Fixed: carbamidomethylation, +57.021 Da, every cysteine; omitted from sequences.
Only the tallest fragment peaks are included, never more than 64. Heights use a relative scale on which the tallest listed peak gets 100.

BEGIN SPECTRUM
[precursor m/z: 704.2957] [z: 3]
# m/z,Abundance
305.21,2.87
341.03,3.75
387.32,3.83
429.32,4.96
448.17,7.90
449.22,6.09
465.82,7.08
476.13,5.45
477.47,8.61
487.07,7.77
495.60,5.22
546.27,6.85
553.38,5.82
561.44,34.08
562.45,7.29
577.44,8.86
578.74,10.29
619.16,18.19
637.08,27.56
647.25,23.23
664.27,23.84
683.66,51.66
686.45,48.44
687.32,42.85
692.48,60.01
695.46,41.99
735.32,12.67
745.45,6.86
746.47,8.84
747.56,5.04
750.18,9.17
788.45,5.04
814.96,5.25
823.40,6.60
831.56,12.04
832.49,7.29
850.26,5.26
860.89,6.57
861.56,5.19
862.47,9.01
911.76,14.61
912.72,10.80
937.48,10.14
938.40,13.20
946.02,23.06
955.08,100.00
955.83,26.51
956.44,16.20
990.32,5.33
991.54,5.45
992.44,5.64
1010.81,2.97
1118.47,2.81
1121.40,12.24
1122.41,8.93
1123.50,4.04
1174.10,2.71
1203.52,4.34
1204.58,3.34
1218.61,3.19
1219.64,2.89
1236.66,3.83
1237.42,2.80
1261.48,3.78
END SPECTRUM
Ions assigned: [(448.17, "y3"), (577.44, "y4"), (664.27, "y5"), (735.32, "y6"), (850.26, "y7"), (937.48, "y8"), (1121.40, "y10"), (561.44, "y10^2+"), (831.56, "y15^2+"), (911.76, "y16^2+"), (955.08, "y17^2+"), (637.08, "y17^3+"), (990.32, "b9"), (495.60, "b9^2+"), (1261.48, "b12"), (647.25, "y5-NH3"), (946.02, "y17-H2O^2+"), (578.74, "b11-H2O^2+"), (1122.41, "y10 M+1")]
Candidate: TTSCSTNHTPSSDASEWSR 99%
Modified residues: only the fixed ones
Chemical formula: C83H127N27O36S
Calculated monoisotopic mass: 2109.8658 Da
Mass error: -0.2 ppm
Explained intensity: 40%
Cleavages seen: 10 of 18

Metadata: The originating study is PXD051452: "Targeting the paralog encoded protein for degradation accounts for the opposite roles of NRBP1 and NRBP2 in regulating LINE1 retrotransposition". The sample is from Homo sapiens. Conditions of this sample: strain: MCF-7; material: cells; extract: immunoprecipitate, in-gel trypsin digest. For digestion, trypsin was used. MS2 resolution: low (0.5 m/z tolerance).